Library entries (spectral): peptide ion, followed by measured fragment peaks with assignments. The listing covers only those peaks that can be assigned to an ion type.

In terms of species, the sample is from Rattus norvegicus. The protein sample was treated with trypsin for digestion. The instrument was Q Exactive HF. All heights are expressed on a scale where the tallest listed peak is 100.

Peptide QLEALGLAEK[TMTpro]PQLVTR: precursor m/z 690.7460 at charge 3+
1) mz[175.119] = 9.9 (y_1)
2) mz[201.087] = 10.6 (internal-EA)
3) mz[214.155] = 26.4 (a_2)
4) mz[224.139] = 13.5 (b_2-18)
5) mz[225.124] = 13.4 (b_2-17)
6) mz[226.119] = 4.4 (internal-PQ)
7) mz[242.150] = 12.6 (b_2)
8) mz[305.215] = 9.7 (whole tag)
9) mz[353.182] = 11.8 (b_3-18)
10) mz[354.166] = 26.4 (b_3-17)
11) mz[371.192] = 10.1 (b_3)
12) mz[375.235] = 3.9 (y_3)
13) mz[424.219] = 12.4 (b_4-18)
14) mz[425.203] = 13.4 (b_4-17)
15) mz[442.230] = 3.9 (b_4)
16) mz[562.353] = 4.8 (internal-EK[TMTpro])
17) mz[595.306] = 4.1 (b_6-17)
18) mz[633.389] = 7.2 (internal-AEK[TMTpro])
19) mz[713.431] = 44.2 (y_6)
20) mz[1145.734] = 18.4 (y_7)
21) mz[1274.776] = 17.2 (y_8)
22) mz[1345.813] = 40.8 (y_9)
23) mz[1458.898] = 14.3 (y_10)
24) mz[1515.919] = 100.0 (y_11)
25) mz[1629.003] = 34.5 (y_12)
26) mz[1700.039] = 29.1 (y_13)
27) mz[1811.070] = 7.5 (y_14-18)
28) mz[1829.083] = 32.9 (y_14)
29) mz[1942.165] = 5.2 (y_15)
Reliability: near certain

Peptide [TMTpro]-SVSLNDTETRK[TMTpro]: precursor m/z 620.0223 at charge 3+
1) mz[305.215] = 7.3 (whole tag)
2) mz[392.247] = 4.5 (b_1)
3) mz[451.320] = 8.9 (y_1)
4) mz[491.315] = 4.1 (b_2)
5) mz[578.347] = 6.8 (b_3)
6) mz[590.395] = 2.7 (y_2-17)
7) mz[691.436] = 7.2 (b_4)
8) mz[708.468] = 10.6 (y_3)
9) mz[805.476] = 2.3 (b_5)
10) mz[920.501] = 14.0 (b_6)
11) mz[938.559] = 23.1 (y_5)
12) mz[1053.587] = 2.1 (y_6)
13) mz[1150.594] = 5.3 (b_8)
14) mz[1167.630] = 5.2 (y_7)
15) mz[1280.715] = 3.4 (y_8)
16) mz[1367.746] = 11.2 (y_9)
17) mz[1407.740] = 3.4 (b_10)
18) mz[1466.814] = 4.0 (y_10)
19) mz[1858.051] = 100.0 (p)
Reliability: near certain